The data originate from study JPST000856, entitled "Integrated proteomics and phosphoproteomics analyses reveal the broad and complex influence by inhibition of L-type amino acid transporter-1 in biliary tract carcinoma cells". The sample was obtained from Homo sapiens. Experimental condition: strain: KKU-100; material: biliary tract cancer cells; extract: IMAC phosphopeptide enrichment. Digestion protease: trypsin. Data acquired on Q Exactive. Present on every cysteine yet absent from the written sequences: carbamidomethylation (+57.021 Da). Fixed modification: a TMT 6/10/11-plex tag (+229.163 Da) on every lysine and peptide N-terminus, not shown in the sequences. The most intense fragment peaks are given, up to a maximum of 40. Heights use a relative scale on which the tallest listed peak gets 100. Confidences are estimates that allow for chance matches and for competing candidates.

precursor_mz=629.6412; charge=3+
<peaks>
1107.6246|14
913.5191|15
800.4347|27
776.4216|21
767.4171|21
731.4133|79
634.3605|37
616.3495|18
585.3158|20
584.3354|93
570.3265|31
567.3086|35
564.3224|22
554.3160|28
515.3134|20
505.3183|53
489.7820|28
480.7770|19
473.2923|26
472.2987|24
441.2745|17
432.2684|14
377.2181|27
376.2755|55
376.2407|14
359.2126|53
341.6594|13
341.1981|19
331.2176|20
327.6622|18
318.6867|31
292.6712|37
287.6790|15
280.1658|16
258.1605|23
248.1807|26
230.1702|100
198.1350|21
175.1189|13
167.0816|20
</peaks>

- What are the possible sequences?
  ERS(ph)PPLS(ph)PEEK
Confidence: 99%
Not ruled out: none

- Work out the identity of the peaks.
  230.1702	intact tag
258.1605	b(2)^2+
292.6712	b(3)-H3PO4^2+
331.2176	a(1)
341.1981	b(4)-H3PO4^2+
341.6594	b(3)^2+
359.2126	b(1)
376.2755	y(1)
505.3183	y(2)
515.3134	b(2)
554.3160	y(8)-H3PO4^2+
584.3354	b(3)-H3PO4
616.3495	y(3)-H2O
634.3605	y(3)
731.4133	y(4)
800.4347	y(5)-H3PO4
913.5191	y(6)-H3PO4
1107.6246	y(8)-H3PO4

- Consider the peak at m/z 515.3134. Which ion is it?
  What appears at m/z 515.3134 is b(2), namely the first 2 residues (ER), charge 1+.

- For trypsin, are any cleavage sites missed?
  1 altogether: after R2.

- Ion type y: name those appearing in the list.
  y1, y2, y3 and y4.

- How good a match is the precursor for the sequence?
  The m/z calculates to 629.6404, so the error is +1.3 ppm.